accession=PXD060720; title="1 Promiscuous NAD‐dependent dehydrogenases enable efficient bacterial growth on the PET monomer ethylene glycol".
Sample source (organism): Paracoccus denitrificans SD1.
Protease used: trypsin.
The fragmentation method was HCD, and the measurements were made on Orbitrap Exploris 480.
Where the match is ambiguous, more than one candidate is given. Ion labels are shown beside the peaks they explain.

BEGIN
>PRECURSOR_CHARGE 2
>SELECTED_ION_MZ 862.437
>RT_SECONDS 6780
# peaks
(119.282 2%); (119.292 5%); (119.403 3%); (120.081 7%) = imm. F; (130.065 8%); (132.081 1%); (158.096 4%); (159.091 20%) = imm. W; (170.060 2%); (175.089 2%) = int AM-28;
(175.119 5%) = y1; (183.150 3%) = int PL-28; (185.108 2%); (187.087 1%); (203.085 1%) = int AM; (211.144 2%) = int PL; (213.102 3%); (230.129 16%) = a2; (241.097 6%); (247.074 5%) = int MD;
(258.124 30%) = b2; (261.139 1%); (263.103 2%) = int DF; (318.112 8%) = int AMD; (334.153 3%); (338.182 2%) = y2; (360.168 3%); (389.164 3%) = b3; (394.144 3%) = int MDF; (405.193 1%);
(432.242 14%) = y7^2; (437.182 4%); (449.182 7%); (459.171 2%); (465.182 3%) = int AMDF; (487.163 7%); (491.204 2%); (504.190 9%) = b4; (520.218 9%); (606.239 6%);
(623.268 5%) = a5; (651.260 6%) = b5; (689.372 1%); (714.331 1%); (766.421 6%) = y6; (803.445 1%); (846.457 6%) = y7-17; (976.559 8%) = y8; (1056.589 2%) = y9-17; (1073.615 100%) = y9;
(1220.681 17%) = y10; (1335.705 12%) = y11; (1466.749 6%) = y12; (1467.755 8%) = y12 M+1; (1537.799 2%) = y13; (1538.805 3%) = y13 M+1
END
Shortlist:
1. WAMDFPLPPFALYR - confident
Mods: none; Monoisotopic mass: 1722.8592 Da; Intensity explained: 79%; Backbone bonds with an ion: 10 of 13; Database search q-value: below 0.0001; Source protein: Anthranilate synthase component 1 (trpE, A1B3Y0); Position in protein: 256-269; Neutral mass: 1722.859 Da